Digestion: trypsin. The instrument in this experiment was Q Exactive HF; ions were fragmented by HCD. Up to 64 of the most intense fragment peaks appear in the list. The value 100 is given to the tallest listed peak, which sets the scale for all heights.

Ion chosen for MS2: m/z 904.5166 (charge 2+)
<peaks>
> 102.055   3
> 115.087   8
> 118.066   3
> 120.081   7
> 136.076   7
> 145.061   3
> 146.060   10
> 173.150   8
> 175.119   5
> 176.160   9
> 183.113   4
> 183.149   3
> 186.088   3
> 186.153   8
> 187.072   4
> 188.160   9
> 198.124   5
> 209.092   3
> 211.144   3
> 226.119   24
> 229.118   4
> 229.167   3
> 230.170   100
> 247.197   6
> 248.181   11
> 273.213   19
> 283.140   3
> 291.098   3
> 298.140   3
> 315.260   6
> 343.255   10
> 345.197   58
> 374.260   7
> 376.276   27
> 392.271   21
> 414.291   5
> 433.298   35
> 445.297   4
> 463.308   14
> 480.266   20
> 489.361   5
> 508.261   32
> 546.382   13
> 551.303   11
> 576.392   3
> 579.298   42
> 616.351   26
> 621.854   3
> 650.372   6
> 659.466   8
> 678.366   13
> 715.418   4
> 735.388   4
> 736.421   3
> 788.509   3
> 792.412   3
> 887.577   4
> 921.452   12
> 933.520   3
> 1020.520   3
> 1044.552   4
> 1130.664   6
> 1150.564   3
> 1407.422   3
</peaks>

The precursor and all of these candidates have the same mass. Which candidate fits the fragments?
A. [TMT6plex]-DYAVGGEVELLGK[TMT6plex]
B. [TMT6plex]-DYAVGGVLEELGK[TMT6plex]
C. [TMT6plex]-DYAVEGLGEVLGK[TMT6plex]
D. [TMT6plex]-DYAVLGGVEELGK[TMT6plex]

Choose A, [TMT6plex]-DYAVGGEVELLGK[TMT6plex]. b and y ions matched: 15 for A, 10 for B, 8 for C and 8 for D.

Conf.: 0.99
Annotation: 102.055: Imm-E, 136.076: Imm-Y, 187.072: internal GE, 229.118: internal EV, 230.170: whole tag, 345.197: b1, 376.276: y1, 433.298: y2, 480.266: a2, 508.261: b2, 546.382: y3, 551.303: a3, 579.298: b3, 650.372: a4, 659.466: y4, 678.366: b4, 735.388: b5, 788.509: y5, 792.412: b6, 887.577: y6, 921.452: b7, 1020.520: b8, 1130.664: y9